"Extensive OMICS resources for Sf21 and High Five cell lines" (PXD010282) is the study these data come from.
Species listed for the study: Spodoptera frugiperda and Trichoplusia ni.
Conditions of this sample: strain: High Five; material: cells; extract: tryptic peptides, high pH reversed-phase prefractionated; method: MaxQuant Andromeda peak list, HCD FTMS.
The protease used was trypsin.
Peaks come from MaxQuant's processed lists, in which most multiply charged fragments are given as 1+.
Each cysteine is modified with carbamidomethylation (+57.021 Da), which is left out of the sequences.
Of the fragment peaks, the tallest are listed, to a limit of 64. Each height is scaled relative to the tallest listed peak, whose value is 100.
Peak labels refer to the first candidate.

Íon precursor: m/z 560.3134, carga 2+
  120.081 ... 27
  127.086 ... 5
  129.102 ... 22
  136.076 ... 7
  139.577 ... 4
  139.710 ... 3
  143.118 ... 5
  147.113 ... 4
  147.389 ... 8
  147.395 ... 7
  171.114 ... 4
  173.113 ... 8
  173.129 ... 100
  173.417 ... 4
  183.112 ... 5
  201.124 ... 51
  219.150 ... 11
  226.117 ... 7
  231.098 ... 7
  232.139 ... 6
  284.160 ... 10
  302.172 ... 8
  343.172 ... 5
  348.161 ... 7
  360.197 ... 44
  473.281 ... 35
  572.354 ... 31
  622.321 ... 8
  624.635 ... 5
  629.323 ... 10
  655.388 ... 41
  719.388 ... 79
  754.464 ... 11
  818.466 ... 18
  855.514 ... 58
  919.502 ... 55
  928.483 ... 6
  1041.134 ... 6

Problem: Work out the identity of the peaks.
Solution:
143.12 → int LG-CO
171.11 → int LG
173.13 → a(2)
183.11 → b(2)-H2O
201.12 → b(2)
232.14 → y(2)
284.16 → b(3)-H2O
302.17 → b(3)
343.17 → y(4)-NH3
348.16 → int TVM(+15.99)
360.20 → y(4)
473.28 → y(5)
572.35 → y(6)
629.32 → b(6)-H2O
655.39 → y(7)-CH4SO
719.39 → y(7)
818.47 → y(8)
919.50 → y(9)

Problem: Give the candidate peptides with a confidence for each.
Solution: TVTVM(+15.99)VLGAGR - 99%

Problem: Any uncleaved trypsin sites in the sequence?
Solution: The peptide contains none.

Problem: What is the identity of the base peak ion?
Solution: m/z 173.129: a(2), the first 2 residues (TV), charge 1+, minus CO.